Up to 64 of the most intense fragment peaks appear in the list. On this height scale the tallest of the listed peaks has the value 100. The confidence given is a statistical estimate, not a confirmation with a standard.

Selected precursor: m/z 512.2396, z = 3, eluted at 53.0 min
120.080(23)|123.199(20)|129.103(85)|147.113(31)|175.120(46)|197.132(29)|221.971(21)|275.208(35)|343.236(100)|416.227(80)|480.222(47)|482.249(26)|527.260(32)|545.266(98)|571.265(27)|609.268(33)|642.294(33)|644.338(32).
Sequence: MPDLNAANVESAM(ox)R
ID confidence: fairly confident
PTMs: oxidation on M13 | Bonds covered: 5 of 13 | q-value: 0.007 | Organism: Streptococcus pneumoniae | Measured neutral mass: 1533.697 Da | Stretches of unproven order: M1-N5, A7-V9, S11-M13
Matched peaks:
- 175.120: y1
- 416.227: y4-CH4SO
- 480.222: y4
- 545.266: y5-CH4SO
- 571.265: b5
- 609.268: y5
- 642.294: b6
- 644.338: y6-CH4SO

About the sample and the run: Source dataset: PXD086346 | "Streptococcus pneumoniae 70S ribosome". Species of origin: Streptococcus pneumoniae TIGR4. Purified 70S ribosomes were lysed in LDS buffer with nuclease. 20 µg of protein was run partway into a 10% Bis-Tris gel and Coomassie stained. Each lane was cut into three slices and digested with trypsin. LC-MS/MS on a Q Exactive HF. Conditions of this sample: strain: TIGR4; material: purified 70S ribosome; extract: in-gel trypsin digest, three gel slices. The protein sample was treated with trypsin for digestion. Instrument of acquisition: Q Exactive HF.